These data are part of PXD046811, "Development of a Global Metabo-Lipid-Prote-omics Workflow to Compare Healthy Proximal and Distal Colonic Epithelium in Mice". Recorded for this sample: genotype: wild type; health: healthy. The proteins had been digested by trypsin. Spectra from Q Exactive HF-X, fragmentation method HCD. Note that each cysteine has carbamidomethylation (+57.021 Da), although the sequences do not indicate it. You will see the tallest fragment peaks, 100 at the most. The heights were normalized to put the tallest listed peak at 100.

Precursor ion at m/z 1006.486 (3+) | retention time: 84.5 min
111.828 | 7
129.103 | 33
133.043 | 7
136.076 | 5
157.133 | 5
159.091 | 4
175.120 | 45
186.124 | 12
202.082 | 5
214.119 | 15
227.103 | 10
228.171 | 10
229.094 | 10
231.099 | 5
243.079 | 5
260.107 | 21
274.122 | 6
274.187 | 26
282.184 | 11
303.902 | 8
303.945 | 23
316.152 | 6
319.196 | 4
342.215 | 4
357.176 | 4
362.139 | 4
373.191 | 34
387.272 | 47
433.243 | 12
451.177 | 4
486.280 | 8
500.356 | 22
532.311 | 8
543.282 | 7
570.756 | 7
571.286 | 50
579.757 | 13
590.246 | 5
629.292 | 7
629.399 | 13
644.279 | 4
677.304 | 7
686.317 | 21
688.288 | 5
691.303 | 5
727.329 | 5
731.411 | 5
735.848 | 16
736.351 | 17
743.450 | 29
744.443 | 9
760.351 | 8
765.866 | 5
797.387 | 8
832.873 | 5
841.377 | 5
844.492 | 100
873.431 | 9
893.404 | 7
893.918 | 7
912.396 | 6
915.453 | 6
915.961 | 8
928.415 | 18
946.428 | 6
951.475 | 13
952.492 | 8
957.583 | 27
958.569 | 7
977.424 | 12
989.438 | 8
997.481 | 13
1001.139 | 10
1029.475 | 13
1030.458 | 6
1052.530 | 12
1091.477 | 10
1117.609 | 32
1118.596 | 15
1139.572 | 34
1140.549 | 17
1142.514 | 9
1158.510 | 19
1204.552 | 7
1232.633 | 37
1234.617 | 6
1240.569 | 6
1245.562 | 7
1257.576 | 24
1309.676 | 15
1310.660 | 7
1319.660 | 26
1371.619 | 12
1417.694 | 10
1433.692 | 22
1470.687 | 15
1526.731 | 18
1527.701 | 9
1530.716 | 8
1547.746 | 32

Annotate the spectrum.
175.120 y1, 274.187 y2, 387.272 y3, 500.356 y4, 629.399 y5, 743.450 y6, 844.492 y7, 957.583 y8, 1117.609 y9, 1232.633 y10, 1319.660 y11, 1433.692 y12, 1547.746 y13, 228.171 b2, 342.215 b3, 571.286 b5, 797.387 b7, 928.415 b8, 1029.475 b9, 1158.510 b10, 579.757 b10²⁺, 1257.576 b11, 629.292 b11²⁺, 1371.619 b12, 686.317 b12²⁺, 1470.687 b13, 735.848 b13²⁺, 893.404 b16²⁺, 1530.716 y13-NH3, 765.866 y13-NH3²⁺, 570.756 b10-H2O²⁺, 1240.569 b11-NH3, 677.304 b12-H2O²⁺, 727.329 b13-NH3²⁺, 841.377 b15-NH3²⁺, 186.124 internal VN-CO, 202.082 internal NS, 214.119 internal VN, 227.103 internal PE, 229.094 internal NN, 231.099 internal TE, 274.122 internal CI, 357.176 internal NEI, 362.139 internal EMT, 133.043 imm C(cam), 736.351 b13²⁺ M+1

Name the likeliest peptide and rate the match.
VKNNDPEMTEVNVNNSDCITNEILVR (99%)

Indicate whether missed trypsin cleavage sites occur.
1, C-terminal to K2.

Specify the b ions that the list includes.
b2, b3, b5, b7, b8, b9, b10, b11, b12, b13 and b16.

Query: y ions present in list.
y1, y2, y3, y4, y5, y6, y7, y8, y9, y10, y11, y12 and y13.

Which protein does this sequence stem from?
Leiomodin-1 (Lmod1, Q8BVA4), residues 320 to 345.